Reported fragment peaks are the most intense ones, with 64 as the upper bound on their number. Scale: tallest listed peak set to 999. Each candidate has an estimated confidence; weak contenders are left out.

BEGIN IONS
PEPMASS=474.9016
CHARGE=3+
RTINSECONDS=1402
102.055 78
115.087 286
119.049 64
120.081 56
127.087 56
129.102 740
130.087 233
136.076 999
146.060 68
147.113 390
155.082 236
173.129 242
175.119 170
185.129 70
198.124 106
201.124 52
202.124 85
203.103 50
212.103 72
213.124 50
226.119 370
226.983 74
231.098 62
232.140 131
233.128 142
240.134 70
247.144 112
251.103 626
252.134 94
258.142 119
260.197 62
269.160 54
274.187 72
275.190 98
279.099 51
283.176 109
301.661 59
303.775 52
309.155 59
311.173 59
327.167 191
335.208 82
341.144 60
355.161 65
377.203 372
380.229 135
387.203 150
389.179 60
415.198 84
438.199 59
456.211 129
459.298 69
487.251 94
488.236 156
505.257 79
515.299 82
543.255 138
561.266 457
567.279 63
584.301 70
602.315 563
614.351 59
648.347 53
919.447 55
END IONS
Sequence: DYKPGPYPQTEK
Match confidence: very high, 99%
Could also be: none
Monoisotopic mass: 1421.6827 Da; Matched intensity: 71%; Observed mass: 1421.683 Da
Fragment matches:
- imm. Y, 136.076
- y1-H2O, 129.102
- a2, 251.103
- y5, 602.315
- b5, 561.266
- y1, 147.113
- y3, 377.203
- int PQ, 226.119
- int PG, 155.082
- y1-NH3, 130.087
- int PQT, 327.167
- y4-NH3, 488.236
- b5-H2O, 543.255
- int KPGP, 380.229
- int PQTE, 456.211
- y2-H2O, 258.142
- int KPG, 283.176
- int PQ-CO, 198.124
- y4-H2O, 487.251
- int PGP, 252.134
- int PGPY, 415.198
- y4, 505.257
- imm. E, 102.055
- y5-H2O, 584.301
- int TE, 231.098
- b3-H2O, 389.179
- y5^2, 301.661
- int PQT-H2O, 309.155
- int PG-CO, 127.087
- y8, 919.447
- b2, 279.099
- int TE-CO, 203.103

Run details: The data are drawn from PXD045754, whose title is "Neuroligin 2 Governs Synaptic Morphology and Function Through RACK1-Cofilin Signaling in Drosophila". Origin (species): Drosophila melanogaster. The sample: extract: affinity pull-down. Cleavage enzyme: trypsin. Run on Q Exactive, fragmented with HCD.